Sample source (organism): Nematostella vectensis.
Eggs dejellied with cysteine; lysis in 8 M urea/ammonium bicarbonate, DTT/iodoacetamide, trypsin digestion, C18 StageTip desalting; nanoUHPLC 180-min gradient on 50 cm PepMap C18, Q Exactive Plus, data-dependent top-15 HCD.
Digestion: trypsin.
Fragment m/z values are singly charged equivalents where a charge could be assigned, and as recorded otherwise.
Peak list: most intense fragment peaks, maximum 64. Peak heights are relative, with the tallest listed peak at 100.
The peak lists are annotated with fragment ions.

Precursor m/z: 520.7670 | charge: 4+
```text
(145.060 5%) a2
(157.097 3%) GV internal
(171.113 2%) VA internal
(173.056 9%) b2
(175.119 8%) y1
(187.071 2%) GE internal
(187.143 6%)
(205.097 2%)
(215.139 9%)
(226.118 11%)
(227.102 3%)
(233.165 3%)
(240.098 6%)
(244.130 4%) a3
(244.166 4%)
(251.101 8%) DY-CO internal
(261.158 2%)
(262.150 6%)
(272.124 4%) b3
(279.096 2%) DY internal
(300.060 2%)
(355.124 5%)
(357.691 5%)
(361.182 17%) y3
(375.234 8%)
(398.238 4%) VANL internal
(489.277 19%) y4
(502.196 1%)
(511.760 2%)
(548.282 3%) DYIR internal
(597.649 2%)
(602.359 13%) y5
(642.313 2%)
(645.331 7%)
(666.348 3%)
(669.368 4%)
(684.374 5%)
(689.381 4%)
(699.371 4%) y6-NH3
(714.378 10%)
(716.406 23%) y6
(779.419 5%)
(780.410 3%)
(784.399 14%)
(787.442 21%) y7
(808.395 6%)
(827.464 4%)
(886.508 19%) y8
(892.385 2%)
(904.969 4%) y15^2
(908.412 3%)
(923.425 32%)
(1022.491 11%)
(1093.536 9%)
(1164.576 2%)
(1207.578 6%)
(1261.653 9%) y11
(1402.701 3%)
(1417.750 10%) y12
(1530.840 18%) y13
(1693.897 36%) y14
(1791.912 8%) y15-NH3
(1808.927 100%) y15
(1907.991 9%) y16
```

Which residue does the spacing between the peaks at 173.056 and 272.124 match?
Here the gap is 99.068, a match for valine (V) with its residue mass of 99.068.

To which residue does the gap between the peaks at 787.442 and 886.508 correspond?
With a residue mass of 99.068, valine (V) matches the gap of 99.066.

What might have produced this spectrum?
DGVDYIRPYDVANLKGER, firm

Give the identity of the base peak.
The m/z 1808.927 peak is y15, meaning the last 15 residues (DYIRPYDVANLKGER), charge 1+.

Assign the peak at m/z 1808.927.
m/z 1808.927 corresponds to y15, i.e. the last 15 residues (DYIRPYDVANLKGER), charge 1+.

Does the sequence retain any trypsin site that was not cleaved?
1 skipped, after K15.

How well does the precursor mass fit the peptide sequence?
Calculated m/z 520.7669 implies an error of +0.2 ppm.